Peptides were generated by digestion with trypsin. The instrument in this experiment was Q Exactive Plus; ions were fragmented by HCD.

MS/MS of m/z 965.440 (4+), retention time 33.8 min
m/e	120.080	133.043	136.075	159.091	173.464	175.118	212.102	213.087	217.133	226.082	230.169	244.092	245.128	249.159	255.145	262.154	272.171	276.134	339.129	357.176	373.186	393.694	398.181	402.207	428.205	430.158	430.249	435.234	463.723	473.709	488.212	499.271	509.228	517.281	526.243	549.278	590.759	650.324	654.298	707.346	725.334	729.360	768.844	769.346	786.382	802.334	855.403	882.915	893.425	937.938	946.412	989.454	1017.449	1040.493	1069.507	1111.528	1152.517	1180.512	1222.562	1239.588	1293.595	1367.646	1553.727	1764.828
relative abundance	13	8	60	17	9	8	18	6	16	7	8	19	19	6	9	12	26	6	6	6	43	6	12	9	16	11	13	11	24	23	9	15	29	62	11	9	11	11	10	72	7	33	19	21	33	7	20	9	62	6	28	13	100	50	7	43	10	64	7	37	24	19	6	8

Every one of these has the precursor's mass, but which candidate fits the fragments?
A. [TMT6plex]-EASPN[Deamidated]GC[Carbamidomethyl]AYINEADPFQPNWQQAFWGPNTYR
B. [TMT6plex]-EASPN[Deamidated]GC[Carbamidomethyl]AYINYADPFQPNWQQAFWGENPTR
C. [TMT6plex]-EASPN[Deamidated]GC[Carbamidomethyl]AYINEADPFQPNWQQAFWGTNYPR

Choice C ([TMT6plex]-EASPN[Deamidated]GC[Carbamidomethyl]AYINEADPFQPNWQQAFWGTNYPR). b and y ions matched to peaks: 19 for A, 9 for B and 22 for C.

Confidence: 95%
Fragment ions: 120.080: Imm-F, 133.043: Imm-C(cam), 136.075: Imm-Y, 159.091: Imm-W, 175.118: y1+, 212.102: int(PN), 213.087: int(PN[Deamidated]), 217.133: int(PF-CO), 226.082: int(NE-H2O), 230.169: intact tag, 244.092: int(NE), 245.128: int(PF), 255.145: y2-NH3+, 272.171: y2+, 276.134: int(FQ), 357.176: int(INE), 373.186: int(PFQ), 398.181: int(PNW), 430.158: int(NEAD), 430.249: b2+, 435.234: y3+, 488.212: int(DPFQ), 499.271: b3-H2O+, 517.281: b3+, 526.243: int(QPNW), 549.278: y4+, 650.324: y5+, 654.298: int(PNWQQ), 707.346: y6+, 725.334: int(PNWQQA), 729.360: b5+, 786.382: b6+, 882.915: y14++, 893.425: y7+, 937.938: y15-H2O++, 946.412: b7+, 989.454: a8+, 1017.449: b8+, 1040.493: y8+, 1111.528: y9+, 1152.517: a9+, 1180.512: b9+, 1222.562: y10-NH3+, 1239.588: y10+, 1293.595: b10+, 1367.646: y11+, 1553.727: y12+, 1764.828: y14+